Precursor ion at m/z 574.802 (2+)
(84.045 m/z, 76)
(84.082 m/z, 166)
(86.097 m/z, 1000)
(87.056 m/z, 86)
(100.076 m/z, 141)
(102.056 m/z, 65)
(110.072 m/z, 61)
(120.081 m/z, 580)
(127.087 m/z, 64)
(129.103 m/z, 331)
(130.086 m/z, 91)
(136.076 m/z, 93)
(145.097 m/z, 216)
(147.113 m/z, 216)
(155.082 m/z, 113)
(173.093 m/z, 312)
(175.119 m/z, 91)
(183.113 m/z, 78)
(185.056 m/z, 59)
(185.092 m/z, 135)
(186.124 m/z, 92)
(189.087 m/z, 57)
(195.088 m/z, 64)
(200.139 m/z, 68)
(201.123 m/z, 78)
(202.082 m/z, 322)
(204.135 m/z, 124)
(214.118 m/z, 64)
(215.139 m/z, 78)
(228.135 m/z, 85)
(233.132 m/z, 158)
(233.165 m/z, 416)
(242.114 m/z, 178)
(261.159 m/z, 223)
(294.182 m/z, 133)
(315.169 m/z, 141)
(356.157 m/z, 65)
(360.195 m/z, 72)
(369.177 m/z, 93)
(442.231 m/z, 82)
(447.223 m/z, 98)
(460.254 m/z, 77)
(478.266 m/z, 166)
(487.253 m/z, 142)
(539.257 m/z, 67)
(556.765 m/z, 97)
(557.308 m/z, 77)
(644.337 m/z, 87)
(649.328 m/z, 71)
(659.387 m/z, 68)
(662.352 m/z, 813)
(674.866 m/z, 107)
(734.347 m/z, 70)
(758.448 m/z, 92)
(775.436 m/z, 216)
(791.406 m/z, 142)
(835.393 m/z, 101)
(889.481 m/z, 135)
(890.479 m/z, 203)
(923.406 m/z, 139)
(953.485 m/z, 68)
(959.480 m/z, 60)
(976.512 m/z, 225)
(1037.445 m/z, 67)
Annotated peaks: y1 +K = 147.113, y2 +F = 294.182, y4 +PS = 478.266, y6 +SP = 662.352, y7 +L = 775.436, y8 +N = 889.481, y9 +S = 976.512, b2 +AT = 173.093, b5 +SNL = 487.253, y1-H2O = 129.103, y1-NH3 = 130.086, y4-H2O = 460.254, y5-H2O = 557.308, y6-H2O = 644.337, y9-NH3 = 959.480, b2-H2O = 155.082, b3-H2O = 242.114, b4-H2O = 356.157, a2 = 145.097, LS-H2O internal = 183.113, SP internal = 185.092, TS internal = 189.087, NL-CO internal = 200.139, LS internal = 201.123, SN internal = 202.082, NL internal = 228.135, SNL internal = 315.169, SPPS internal = 369.177, Imm-K-NH3 = 84.082, Imm-L/I = 86.097, Imm-N = 87.056, Imm-F = 120.081
Best match: ATSNLSPPSFK, probability 99%
Mods: none | Chemical formula: C51H81N13O17 | Calculated monoisotopic mass: 1147.5873 Da | Intensity explained: 66% | Bond coverage: 7 of 10 | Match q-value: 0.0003 | From protein: Protein SSD1 (SSD1, P24276) | Residues: 226-236 | Neutral mass: 1147.589 Da | Residues whose order the peaks leave open: A1-T2, S6-P7, P8-S9

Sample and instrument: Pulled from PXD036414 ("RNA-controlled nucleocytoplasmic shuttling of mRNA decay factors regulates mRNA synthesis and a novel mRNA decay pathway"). Sample source (organism): Saccharomyces cerevisiae. The sample: treatment: anti-FLAG pull-down (bait Xrn1-FLAG); extract: SDS-PAGE in-gel tryptic digest. The proteins had been digested by trypsin. Mass spectrometer: Q Exactive. Fragmentation method: HCD.